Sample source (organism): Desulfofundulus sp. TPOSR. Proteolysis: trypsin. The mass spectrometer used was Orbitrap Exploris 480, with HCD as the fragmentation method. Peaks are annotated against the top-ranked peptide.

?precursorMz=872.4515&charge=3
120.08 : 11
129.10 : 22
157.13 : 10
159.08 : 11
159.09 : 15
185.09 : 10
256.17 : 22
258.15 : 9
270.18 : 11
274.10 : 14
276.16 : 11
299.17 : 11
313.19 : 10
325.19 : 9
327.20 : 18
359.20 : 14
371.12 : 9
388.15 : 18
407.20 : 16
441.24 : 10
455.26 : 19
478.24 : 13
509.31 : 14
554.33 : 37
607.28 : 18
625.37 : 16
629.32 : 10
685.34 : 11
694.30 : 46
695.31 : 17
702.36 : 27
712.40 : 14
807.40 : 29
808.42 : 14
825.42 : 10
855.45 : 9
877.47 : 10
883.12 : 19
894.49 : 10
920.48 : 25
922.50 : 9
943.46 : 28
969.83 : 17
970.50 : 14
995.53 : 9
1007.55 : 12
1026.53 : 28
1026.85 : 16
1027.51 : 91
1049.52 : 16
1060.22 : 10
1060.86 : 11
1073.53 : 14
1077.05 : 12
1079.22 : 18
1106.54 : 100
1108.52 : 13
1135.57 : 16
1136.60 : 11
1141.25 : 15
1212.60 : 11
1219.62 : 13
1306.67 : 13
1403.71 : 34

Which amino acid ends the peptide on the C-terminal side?
Lysine [K].

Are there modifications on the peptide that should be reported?
Negative.

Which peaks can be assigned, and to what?
276.16 -> y2; 407.20 -> y3; 478.24 -> y4; 607.28 -> y5; 807.40 -> y7; 920.48 -> y8; 1049.52 -> y9; 1106.54 -> y10; 1219.62 -> y11; 1306.67 -> y12; 1403.71 -> y13; 702.36 -> y13++; 256.17 -> b3; 327.20 -> b4; 455.26 -> b5; 554.33 -> b6; 625.37 -> b7; 712.40 -> b8; 129.10 -> y1-H2O; 258.15 -> y2-H2O; 943.46 -> y18-H2O++; 159.08 -> AS internal; 185.09 -> PS internal; 299.17 -> AQV internal; 313.19 -> IAQ internal; 359.20 -> ASIS internal; 388.15 -> SAND internal

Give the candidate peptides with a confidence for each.
AAIAQVASISANDPSIGELISEAMEK (prob. 99%)

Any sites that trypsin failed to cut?
No, none.

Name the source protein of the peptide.
Chaperonin GroEL (groEL, A0A1M6E6S5, Desulfofundulus thermosubterraneus), residues 142 to 167.

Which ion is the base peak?
The peak at m/z 1106.54 comes from y10, that is, the last 10 residues (GELISEAMEK), charge 1+.

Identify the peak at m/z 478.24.
The annotation at m/z 478.24 is y4, which stands for the last 4 residues (AMEK), charge 1+.